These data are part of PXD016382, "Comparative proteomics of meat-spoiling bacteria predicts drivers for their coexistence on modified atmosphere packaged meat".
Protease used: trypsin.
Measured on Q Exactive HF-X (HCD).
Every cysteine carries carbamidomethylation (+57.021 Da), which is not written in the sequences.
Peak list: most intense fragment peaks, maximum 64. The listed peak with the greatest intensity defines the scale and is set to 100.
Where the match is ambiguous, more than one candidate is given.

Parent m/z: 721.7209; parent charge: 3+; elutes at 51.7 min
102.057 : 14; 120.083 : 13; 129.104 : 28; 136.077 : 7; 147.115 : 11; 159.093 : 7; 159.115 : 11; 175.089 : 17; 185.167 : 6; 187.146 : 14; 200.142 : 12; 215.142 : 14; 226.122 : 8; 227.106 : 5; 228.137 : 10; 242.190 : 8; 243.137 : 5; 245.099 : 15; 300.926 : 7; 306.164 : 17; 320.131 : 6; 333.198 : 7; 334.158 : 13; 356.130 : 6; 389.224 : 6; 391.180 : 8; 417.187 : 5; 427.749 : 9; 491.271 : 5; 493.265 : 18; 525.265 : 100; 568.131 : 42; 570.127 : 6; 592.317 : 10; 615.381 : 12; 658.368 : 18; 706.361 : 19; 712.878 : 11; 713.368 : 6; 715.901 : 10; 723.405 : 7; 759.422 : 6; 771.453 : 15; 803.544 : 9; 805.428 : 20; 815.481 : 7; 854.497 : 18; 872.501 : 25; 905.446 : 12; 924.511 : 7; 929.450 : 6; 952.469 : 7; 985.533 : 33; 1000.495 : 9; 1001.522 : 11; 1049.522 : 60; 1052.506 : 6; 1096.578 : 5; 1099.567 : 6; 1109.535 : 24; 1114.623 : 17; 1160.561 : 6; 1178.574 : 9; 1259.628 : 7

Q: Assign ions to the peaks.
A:
147.115,y1
333.198,y2
491.271,y4
592.317,y5
706.361,y6
805.428,y7
952.469,y8
1049.522,y9
525.265,y9^2
1178.574,y10
242.190,b2
658.368,b6
771.453,b7
872.501,b8
1114.623,b10
129.104,y1-H2O
493.265,y9-CH4SO^2
1160.561,y10-H2O
854.497,b8-H2O
427.749,b8-H2O^2
187.146,int IT-CO
215.142,int IT
227.106,int EP
243.137,int IE
245.099,int PM[Oxidation]
417.187,int EGMV
102.057,imm E
159.093,imm W

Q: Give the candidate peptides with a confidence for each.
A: LKEGMVITIEPM[Oxidation]VNTGTWK
Estimated probability: 0.99
Other candidates: none found

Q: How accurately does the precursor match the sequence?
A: The expected m/z is 721.7111, making the error +13.5 ppm.

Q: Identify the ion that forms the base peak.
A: The peak at m/z 525.265 is y9^2: the last 9 residues (PMVNTGTWK), charge 2+.